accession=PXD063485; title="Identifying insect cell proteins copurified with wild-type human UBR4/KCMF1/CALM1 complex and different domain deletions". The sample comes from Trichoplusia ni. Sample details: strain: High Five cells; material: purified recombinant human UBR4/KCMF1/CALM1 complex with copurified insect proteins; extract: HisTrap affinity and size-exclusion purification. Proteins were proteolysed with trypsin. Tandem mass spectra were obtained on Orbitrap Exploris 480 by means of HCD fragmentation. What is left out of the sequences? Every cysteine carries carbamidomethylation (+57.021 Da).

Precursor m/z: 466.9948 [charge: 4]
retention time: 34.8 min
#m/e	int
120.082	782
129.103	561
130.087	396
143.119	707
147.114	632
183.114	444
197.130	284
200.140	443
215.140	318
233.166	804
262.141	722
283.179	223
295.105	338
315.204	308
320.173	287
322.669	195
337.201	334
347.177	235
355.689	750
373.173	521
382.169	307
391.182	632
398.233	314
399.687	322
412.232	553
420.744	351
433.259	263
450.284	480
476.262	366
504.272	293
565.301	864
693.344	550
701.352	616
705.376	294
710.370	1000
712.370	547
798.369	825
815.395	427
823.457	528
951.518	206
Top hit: KAHIMEIQVNGGT(-18.01)IEDK - 85% or something unlisted - 15%
Chemical formula: C80H133N23O26S
Calculated mass: 1863.9513 Da
Precursor mass error: -0.6 ppm
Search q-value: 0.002
Protein match: 60S ribosomal protein L3 (LOC113506956, A0A7E5WYP5)
Position in protein: 177-193
Organism: Trichoplusia ni
Precursor neutral mass: 1863.950 Da
Fragment assignments: 129.103 y1-H2O, 130.087 y1-NH3, 147.114 y1, 183.114 b2-NH3, 197.130 internal-T(-18.01)I, 200.140 b2, 262.141 y2, 320.173 b3-NH3, 322.669 y6^2, 337.201 b3, 347.177 b6-NH3^2, 355.689 b6^2, 373.173 y3-H2O, 391.182 y3, 399.687 y8-NH3^2, 412.232 b7^2, 433.259 b4-NH3, 450.284 b4, 476.262 b8^2, 504.272 y4, 693.344 b6-NH3, 701.352 y7, 710.370 b6, 798.369 y8-NH3, 815.395 y8, 823.457 b7, 951.518 b8